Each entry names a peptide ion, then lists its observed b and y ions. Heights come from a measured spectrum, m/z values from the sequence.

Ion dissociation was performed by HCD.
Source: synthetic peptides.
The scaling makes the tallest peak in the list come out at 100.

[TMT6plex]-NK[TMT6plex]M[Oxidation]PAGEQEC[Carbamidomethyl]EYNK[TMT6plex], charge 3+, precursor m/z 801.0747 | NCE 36
327.1946 | 1 = y3 2+
344.2131 | 25 = b1
351.2392 | 28 = b2 2+
376.2757 | 67 = y1
424.7569 | 25 = b3 2+
471.7313 | 3 = y5 2+
490.3187 | 89 = y2
508.8018 | 23 = b5 2+
537.3125 | 10 = b6 2+
601.8338 | 24 = b7 2+
653.3820 | 100 = y3
665.8631 | 21 = b8 2+
701.4710 | 25 = b2
730.3844 | 21 = b9 2+
777.3588 | 7 = y11 2+
782.4246 | 51 = y4
810.3997 | 6 = b10 2+
848.5064 | 10 = b3
874.9210 | 15 = b11 2+
942.4553 | 86 = y5
956.4527 | 3 = b12 2+
1013.4742 | 6 = b13 2+
1016.5963 | 3 = b5
1071.4978 | 46 = y6
1199.5564 | 25 = y7
1202.6604 | 5 = b7
1328.5990 | 7 = y8
1385.6205 | 21 = y9
1456.6576 | 5 = y10
1553.7103 | 21 = y11

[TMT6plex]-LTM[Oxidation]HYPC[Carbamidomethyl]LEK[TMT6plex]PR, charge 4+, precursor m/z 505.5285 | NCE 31
175.1190 | 2 = y1
272.1717 | 1 = y2
315.2184 | 2 = y3 2+
364.7018 | 20 = b4 2+
376.8847 | 7 = y7 3+
431.2392 | 2 = y8 3+
436.2818 | 1 = y5 2+
444.3019 | 3 = b2
446.2334 | 6 = b5 2+
476.9255 | 2 = y9 3+
516.2971 | 5 = y6 2+
564.8235 | 100 = y7 2+
591.3373 | 9 = b3
646.3552 | 15 = y8 2+
714.8846 | 2 = y9 2+
728.3962 | 9 = b4

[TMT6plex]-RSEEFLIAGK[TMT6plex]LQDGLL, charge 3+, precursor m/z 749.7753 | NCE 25
496.2741 | 75 = b6 2+
552.8162 | 100 = b7 2+
588.3347 | 100 = b8 2+
795.4744 | 50 = b10 2+
852.0164 | 25 = b11 2+
916.0457 | 25 = b12 2+
1002.0699 | 25 = b14 2+
1072.6564 | 25 = y8
1143.6935 | 25 = y9

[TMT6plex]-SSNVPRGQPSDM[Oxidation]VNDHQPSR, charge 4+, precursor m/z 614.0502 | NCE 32
175.1190 | 9 = y1
312.6642 | 27 = y5 2+
359.2037 | 64 = y3
370.1777 | 9 = y6 2+
427.1992 | 16 = y7 2+
435.7534 | 5 = b6 2+
476.7334 | 7 = y8 2+
487.2623 | 29 = y4
518.2772 | 20 = b3
528.2934 | 24 = b8 2+
550.2511 | 18 = y9 2+
617.3456 | 11 = b4
620.3358 | 13 = b10 2+
624.3212 | 29 = y5
656.3128 | 14 = b16 3+
677.8492 | 100 = b11 2+
698.9990 | 35 = b17 3+
699.8069 | 6 = y12 2+
739.3482 | 14 = y6
751.3669 | 34 = b12 2+
760.3606 | 6 = b19 3+
800.9012 | 12 = b13 2+
853.3911 | 24 = y7
857.9226 | 6 = b14 2+
915.4361 | 20 = b15 2+
952.4595 | 5 = y8

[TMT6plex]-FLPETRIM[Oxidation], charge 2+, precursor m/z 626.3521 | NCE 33
166.0532 | 18 = y1
279.1373 | 18 = y2
377.2386 | 77 = b1
487.2870 | 84 = b6 2+
490.3227 | 100 = b2
536.2861 | 79 = y4
543.8291 | 36 = b7 2+
587.3754 | 3 = b3
665.3287 | 2 = y5
716.4180 | 95 = b4
762.3815 | 51 = y6
817.4657 | 9 = b5
875.4655 | 20 = y7

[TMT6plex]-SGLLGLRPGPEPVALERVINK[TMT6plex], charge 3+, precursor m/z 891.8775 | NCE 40
317.2022 | 34 = b1
374.2237 | 34 = b2
376.2757 | 100 = y1
429.7898 | 47 = y5 2+
463.8029 | 37 = b7 2+
487.3078 | 76 = b3
490.3187 | 50 = y2
540.8400 | 13 = b9 2+
550.8531 | 8 = y7 2+
586.3716 | 8 = y8 2+
600.3918 | 71 = b4
603.4027 | 37 = y3
653.8876 | 50 = b11 2+
657.4133 | 63 = b5
684.4323 | 79 = y10 2+
702.4711 | 42 = y4
751.9482 | 18 = b13 2+
770.4974 | 50 = b6
787.4668 | 29 = b14 2+
797.4799 | 16 = y12 2+
825.9907 | 13 = y13 2+
844.0089 | 18 = b15 2+
858.5723 | 16 = y5
874.5170 | 84 = y14 2+
908.5302 | 37 = b16 2+
926.5984 | 29 = b7
986.5807 | 21 = b17 2+
1037.6204 | 11 = y17 2+
1094.1624 | 11 = y18 2+
1149.6783 | 18 = b20 2+
1171.7361 | 16 = y8
1306.7681 | 39 = b11
1367.8572 | 55 = y10
1593.9525 | 11 = y12
1748.0267 | 24 = y14
1816.0530 | 11 = b16

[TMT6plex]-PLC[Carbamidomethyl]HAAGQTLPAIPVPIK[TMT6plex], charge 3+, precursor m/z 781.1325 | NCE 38
293.7099 | 17 = y3 2+
369.2019 | 18 = b4 2+
376.2757 | 36 = y1
404.7205 | 20 = b5 2+
440.2390 | 24 = b6 2+
440.3070 | 3 = b2
468.7498 | 11 = b7 2+
489.3598 | 5 = y2
532.7791 | 37 = b8 2+
583.3029 | 26 = b9 2+
586.4125 | 100 = y3
600.3377 | 8 = b3
639.8450 | 11 = b10 2+
685.4810 | 6 = y4
688.3713 | 4 = b11 2+
723.8899 | 3 = b12 2+
737.3966 | 9 = b4
782.5338 | 57 = y5
808.4337 | 11 = b5
879.4708 | 7 = b6
895.6178 | 2 = y6
936.4923 | 6 = b7
1063.7076 | 9 = y8
1064.5509 | 4 = b8
1165.5985 | 4 = b9
1278.6826 | 4 = b10

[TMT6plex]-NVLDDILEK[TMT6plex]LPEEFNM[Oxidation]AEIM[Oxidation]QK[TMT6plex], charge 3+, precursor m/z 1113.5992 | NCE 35
344.2131 | 46 = b1
376.2757 | 35 = y1
443.2816 | 44 = b2
504.3343 | 27 = y2
556.3656 | 25 = b3
651.3697 | 15 = y3
671.3926 | 56 = b4
749.9477 | 100 = b9 2+
764.4538 | 10 = y4
786.4195 | 72 = b5
806.4897 | 99 = b10 2+
855.0161 | 4 = b11 2+
864.4127 | 1 = y12 2+
893.4964 | 6 = y5
899.5035 | 25 = b6
919.5374 | 20 = b12 2+
964.5335 | 8 = y6
984.0587 | 24 = b13 2+
1012.5876 | 20 = b7
1057.5929 | 14 = b14 2+
1111.5688 | 1 = y7
1114.6144 | 38 = b15 2+
1141.6302 | 23 = b8
1188.1321 | 3 = b16 2+
1223.6506 | 3 = b17 2+
1225.6118 | 3 = y8
1277.1891 | 1 = y17 2+
1288.1719 | 3 = b18 2+
1372.6802 | 1 = y9
1418.2317 | 1 = b20 2+
1498.8881 | 10 = b9
1611.9722 | 10 = b10
1727.8181 | 3 = y12

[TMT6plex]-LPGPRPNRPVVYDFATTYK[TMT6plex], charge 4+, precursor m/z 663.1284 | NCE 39
270.1732 | 2 = y2 2+
320.6970 | 2 = y3 2+
343.2543 | 18 = b1
373.2312 | 2 = b8 3+
375.7448 | 8 = b5 2+
376.2757 | 27 = y1
438.6050 | 2 = b10 3+
471.6278 | 2 = b11 3+
481.2927 | 1 = b7 2+
497.3285 | 5 = b3
525.9822 | 2 = b12 3+
539.3391 | 35 = y2
559.3432 | 3 = b8 2+
564.3245 | 100 = b13 3+
613.3474 | 13 = b14 3+
637.0264 | 12 = b15 3+
640.3867 | 27 = y3
657.4038 | 1 = b10 2+
670.7089 | 5 = b16 3+
704.3915 | 2 = b17 3+
741.4344 | 21 = y4
750.4824 | 1 = b5
766.9136 | 1 = y11 2+
769.7531 | 4 = y18 3+
788.4697 | 1 = b12 2+
812.4716 | 9 = y5
845.9832 | 16 = b13 2+
919.5174 | 3 = b14 2+
950.5120 | 4 = y14 2+
955.0359 | 2 = b15 2+
959.5400 | 14 = y6
1005.5598 | 1 = b16 2+
1056.0836 | 1 = b17 2+
1074.5669 | 2 = y7